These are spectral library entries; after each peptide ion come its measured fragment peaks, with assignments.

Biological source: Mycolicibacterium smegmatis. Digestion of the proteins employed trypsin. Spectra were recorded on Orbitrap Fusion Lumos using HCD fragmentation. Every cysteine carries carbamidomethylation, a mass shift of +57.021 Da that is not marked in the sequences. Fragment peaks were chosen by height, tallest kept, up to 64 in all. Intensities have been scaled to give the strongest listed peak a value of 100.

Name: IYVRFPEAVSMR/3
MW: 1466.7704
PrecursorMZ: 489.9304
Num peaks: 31
136.075 32 imm. Y
158.092 2 y1-17
159.091 2
170.060 3
175.118 10 y1
235.143 3
239.149 10
249.159 31 a2
256.176 3 int(VR)
258.122 3
277.154 4 b2
308.088 4
393.190 10 y3
395.199 3 y7^2
472.243 3
492.258 10 y4
546.782 11 y9^2
563.294 16 y5
596.316 100 y10^2
668.842 5 y11-18^2
669.341 5 y11-17^2
677.847 100 y11^2
692.336 4 y6
710.391 2
774.431 2
789.389 10 y7
792.398 6
863.435 3
905.485 3 b7
936.457 8 y8
977.521 2
ID confidence: 99%

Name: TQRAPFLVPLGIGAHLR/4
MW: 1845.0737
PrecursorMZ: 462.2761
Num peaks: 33
171.137 22
174.522 8
175.119 9 y1
183.148 68 int(PL-28)
185.091 9
188.415 8
207.111 9
211.143 18 int(PL)
268.164 31 int(PLG)
274.112 13
277.655 11 b5^2
293.055 16
311.858 47 y9^3
359.027 55
362.215 28 y7^2
393.733 33
407.730 20 b7^2
429.086 31
467.283 55 y9^2
553.317 66 y5
578.211 10
666.397 12 y6
701.369 43 b6
723.422 100 y7
786.458 30 a7
814.454 90 b7
836.506 36 y8
885.520 18 a8
913.520 12 b8
933.556 13 y9
969.251 9
1125.391 9
1759.337 10
ID confidence: 99%

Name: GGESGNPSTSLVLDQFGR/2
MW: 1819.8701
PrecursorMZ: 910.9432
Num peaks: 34
162.232 6
164.889 7
200.729 7
203.759 9
223.813 8
232.139 8 y2
248.453 8
272.624 8
317.912 9
375.412 8
396.117 8
420.434 9
439.156 11
473.248 9
485.161 20 b6-17
490.239 9 y4-17
505.578 8
507.264 24 y4
525.260 9
608.781 8
622.291 16 y5
645.298 9
660.348 15 y12^2
704.892 8
735.376 28 y6
834.441 25 y7
947.521 14 y8
1034.558 24 y9
1042.774 9
1061.588 11
1135.603 15 y10
1222.637 11 y11
1319.688 100 y12
1398.959 9
ID confidence: 99%